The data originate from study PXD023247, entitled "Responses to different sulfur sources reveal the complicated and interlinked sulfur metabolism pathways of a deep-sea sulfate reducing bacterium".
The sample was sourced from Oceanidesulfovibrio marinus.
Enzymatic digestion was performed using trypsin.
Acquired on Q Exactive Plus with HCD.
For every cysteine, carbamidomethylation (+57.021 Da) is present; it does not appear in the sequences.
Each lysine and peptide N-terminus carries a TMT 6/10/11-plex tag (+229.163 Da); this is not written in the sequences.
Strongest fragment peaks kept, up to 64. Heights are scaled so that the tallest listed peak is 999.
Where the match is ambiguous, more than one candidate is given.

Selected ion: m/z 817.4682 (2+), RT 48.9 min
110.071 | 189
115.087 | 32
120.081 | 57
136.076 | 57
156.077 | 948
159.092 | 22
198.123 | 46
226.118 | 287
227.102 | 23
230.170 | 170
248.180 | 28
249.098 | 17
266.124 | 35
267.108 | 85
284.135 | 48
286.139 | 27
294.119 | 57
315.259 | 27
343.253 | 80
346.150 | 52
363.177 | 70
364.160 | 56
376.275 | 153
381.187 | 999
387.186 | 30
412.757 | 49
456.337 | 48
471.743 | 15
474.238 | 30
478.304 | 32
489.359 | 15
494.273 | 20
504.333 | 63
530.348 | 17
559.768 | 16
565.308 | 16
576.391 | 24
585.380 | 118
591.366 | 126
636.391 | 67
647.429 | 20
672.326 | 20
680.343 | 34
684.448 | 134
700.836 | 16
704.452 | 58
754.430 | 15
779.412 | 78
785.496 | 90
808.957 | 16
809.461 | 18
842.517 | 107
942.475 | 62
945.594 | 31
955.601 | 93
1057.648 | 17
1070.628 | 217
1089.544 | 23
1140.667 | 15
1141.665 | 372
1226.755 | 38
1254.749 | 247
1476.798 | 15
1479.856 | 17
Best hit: EDMIAELVQK
How sure: strong, 90%
Elemental formula: C66[13C]8H126N14[15N]2O22S
Calculated monoisotopic mass: 1632.9162 Da
Error: +3.4 ppm
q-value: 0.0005
Residues whose order the peaks leave open: E1-D2, M3-V8
Fragment annotation: 230.170 (whole tag); 376.275 (y1); 504.333 (y2); 474.238 (b2); 809.461 (precursor-NH3++ isotope); 808.957 (precursor-NH3++)